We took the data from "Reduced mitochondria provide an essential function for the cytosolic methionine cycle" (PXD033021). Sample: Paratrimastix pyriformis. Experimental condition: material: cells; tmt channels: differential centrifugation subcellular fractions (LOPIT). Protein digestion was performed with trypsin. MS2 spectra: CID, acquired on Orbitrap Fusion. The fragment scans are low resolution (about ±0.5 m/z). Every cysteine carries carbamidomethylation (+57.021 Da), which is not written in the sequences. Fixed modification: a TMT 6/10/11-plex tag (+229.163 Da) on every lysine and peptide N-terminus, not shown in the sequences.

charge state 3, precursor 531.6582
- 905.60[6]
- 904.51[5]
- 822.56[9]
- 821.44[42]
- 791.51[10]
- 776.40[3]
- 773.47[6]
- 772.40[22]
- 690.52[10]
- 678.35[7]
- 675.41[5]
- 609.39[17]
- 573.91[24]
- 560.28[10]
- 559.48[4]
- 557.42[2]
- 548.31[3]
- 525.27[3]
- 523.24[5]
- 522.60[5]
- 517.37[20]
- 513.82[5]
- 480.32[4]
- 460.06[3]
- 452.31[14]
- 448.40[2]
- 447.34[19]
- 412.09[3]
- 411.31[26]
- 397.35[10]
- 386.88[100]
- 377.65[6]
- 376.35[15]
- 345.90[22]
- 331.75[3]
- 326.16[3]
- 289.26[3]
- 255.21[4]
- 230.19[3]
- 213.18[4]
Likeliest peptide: HLPLMPDLAK
Reliability: very strong
Mods: only the fixed ones
Elemental formula: C68[13C]8H127N15[15N]2O17S
Monoisotopic mass: 1591.9526 Da
Error: +0.1 ppm
Source protein: Uncharacterized protein (PAPYR_1910, A0ABQ8URL2)
Position in protein: 150-159
Neutral mass: 1591.953 Da
Fragment ions: 386.88: y5 2+, 821.44: b5, 411.31: b5 2+, 573.91: b8 2+, 345.90: b4 2+, 772.40: y5, 517.37: b7 2+, 447.34: y2, 609.39: b9 2+, 376.35: y1, 452.31: y6 2+ or a2, 560.28: y3, 690.52: b4, 822.56: b5 M+1, 773.47: y5 M+1, 675.41: y4, 559.48: b3-H2O, 480.32: b2, 460.06: b6 2+, 289.26: b3 2+, 557.42: y8 2+, 448.40: y2 M+1